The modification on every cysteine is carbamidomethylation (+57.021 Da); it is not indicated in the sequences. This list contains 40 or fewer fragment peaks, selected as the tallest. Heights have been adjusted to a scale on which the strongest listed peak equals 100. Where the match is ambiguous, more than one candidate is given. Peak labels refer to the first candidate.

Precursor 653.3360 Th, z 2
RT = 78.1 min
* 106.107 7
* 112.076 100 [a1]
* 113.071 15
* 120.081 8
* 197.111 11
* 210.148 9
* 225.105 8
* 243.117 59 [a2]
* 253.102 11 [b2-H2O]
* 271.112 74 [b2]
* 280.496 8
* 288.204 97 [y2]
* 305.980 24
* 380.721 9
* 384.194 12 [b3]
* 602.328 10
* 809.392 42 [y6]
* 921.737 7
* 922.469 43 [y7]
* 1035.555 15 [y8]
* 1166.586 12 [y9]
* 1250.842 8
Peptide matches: {"(ac)-PMILGYWDIR": "secure, 99%"}
Modifications: acetylation on the N-terminus | Mass error: -1.0 ppm | From protein: Glutathione S-transferase Mu 1 (GSTM1, P09488) | Protein's organism: Homo sapiens | Measured neutral mass: 1304.657 Da | Order taken from the database: G5-D8, I9-R10

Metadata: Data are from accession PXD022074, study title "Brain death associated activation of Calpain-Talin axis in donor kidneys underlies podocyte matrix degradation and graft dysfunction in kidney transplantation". Taxonomy: Homo sapiens. Sample details: run type: fraction series; material: kidney cortex biopsy, pooled; fraction: gel slice 19. The peptides come from proteins digested with trypsin. Instrument of acquisition: Q Exactive HF.